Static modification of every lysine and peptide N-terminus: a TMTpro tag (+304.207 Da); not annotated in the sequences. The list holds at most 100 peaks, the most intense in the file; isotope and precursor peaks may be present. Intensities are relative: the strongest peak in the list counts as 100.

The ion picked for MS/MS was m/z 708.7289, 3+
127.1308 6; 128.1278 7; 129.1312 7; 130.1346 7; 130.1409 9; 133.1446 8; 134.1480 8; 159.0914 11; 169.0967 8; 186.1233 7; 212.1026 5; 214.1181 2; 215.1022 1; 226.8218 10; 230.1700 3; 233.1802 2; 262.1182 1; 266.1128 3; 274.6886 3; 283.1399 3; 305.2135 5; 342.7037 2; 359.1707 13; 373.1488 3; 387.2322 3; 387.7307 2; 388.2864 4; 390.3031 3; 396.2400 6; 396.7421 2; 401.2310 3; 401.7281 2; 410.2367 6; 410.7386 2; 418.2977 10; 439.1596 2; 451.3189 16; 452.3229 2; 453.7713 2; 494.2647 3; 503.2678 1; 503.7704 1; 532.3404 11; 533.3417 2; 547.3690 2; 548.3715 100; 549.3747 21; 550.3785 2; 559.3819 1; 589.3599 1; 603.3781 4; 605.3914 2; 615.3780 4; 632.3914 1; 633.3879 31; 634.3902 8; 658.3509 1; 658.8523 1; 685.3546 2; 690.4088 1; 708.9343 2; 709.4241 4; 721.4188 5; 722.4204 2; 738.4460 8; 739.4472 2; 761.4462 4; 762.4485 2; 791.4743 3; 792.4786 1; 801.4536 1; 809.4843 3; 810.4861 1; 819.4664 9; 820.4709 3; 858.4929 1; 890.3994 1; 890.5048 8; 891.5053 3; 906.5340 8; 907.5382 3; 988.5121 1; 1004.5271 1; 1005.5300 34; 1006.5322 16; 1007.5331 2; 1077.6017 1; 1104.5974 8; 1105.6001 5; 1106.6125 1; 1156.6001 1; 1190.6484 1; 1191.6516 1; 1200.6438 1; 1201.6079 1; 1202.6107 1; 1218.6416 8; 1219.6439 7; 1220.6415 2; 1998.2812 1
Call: INTWADVNPAW[Trp->Kynurenin]PK
Probability correct: 90%
Modified residues: oxidation to kynurenine on W11
Formula: C86[13C]14H152N20[15N]4O26
Calculated mass: 2123.1661 Da
Mass error: -0.6 ppm
Backbone bonds with an ion: 12 of 12
Protein: Phosphate-binding protein (pstS, Q6MMH3)
Protein positions: 138-150
Peak assignments:
548.3715: y2
1005.5300: b6
633.3879: b3
549.3747: y2 13C
1006.5322: b6 13C
451.3189: y1
359.1707: internal TWA
159.0914: imm. W
532.3404: b2
418.2977: b1
130.1409: reporter ion
819.4664: b4
634.3902: b3 13C
1218.6416: b8
169.0967: internal PA
134.1480: reporter ion
1104.5974: b7
890.5048: b5
906.5340: y5
738.4460: y3
133.1446: reporter ion
129.1312: reporter ion
128.1278: reporter ion
1219.6439: b8 13C
186.1233: internal VN-CO
130.1346: reporter ion
127.1308: reporter ion
305.2135: tag ion
1105.6001: b7 13C
721.4188: y3-NH3
212.1026: internal NP
615.3780: b3-H2O
274.6886: y2^2
907.5382: y5 13C
791.4743: y4-H2O
283.1399: internal NPA
820.4709: b4 13C
891.5053: b5 13C
390.3031: a1
373.1488: internal WAD
809.4843: y4
605.3914: a3
739.4472: y3 13C
1007.5331: b6 13C2
453.7713: y5^2
452.3229: y1 13C
722.4204: y3-NH3 13C
550.3785: y2 13C2
533.3417: b2 13C
214.1181: internal VN
1220.6415: b8 13C2
262.1182: internal AW[Trp->Kynurenin]
792.4786: y4-H2O 13C
801.4536: b4-H2O
215.1022: internal DV
810.4861: y4 13C
988.5121: b6-NH3
1190.6484: a8
1201.6079: b8-NH3
1106.6125: b7 13C2
1191.6516: a8 13C
1202.6107: b8-NH3 13C

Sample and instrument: The enzyme used for digestion was trypsin. Acquired on Orbitrap Fusion Lumos.